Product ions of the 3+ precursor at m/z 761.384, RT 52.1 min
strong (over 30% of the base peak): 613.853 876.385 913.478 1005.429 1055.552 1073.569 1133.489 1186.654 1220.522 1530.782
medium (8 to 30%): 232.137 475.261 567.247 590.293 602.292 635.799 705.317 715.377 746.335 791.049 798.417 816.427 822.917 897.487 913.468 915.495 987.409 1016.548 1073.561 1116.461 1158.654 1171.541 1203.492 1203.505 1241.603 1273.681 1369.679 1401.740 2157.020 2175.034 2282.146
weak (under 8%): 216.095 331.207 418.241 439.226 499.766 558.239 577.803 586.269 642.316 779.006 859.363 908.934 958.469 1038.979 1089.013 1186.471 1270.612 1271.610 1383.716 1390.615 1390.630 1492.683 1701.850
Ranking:
1) YIQAVHQESDVVPENVDAIR (prob. 60%)
Observed mass: 2281.130 Da
Annotated peaks: {"y7": 816.427, "y8": 913.478, "b10": 1171.541, "b10^2+": 586.269, "b11": 1270.612, "b12": 1369.679, "y7-H2O": 798.417, "precursor": 2282.146, "b11 isotope": 1271.610}

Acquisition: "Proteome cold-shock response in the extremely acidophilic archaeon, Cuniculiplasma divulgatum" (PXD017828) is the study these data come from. The sample originates from Cuniculiplasma divulgatum. Conditions of this sample: strain: S5 (JCM 30642T); material: cells; medium: modified DSMZ medium 88. The proteins underwent trypsin digestion.